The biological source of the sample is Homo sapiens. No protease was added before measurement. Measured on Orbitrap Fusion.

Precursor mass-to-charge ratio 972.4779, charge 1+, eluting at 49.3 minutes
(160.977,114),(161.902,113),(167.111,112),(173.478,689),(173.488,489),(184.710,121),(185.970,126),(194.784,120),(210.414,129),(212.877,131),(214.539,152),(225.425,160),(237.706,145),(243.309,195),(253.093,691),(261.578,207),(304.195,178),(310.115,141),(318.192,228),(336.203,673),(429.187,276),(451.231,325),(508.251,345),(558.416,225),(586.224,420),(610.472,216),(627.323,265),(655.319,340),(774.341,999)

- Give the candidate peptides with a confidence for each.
  VVHDGFEGL (secure)

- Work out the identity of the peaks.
  774.341 is y7; 336.203 is b3; 451.231 is b4; 508.251 is b5; 655.319 is b6; 627.323 is a6; 310.115 is int. HDG

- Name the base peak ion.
  The signal at m/z 774.341 corresponds to y7, namely the last 7 residues (HDGFEGL), charge 1+.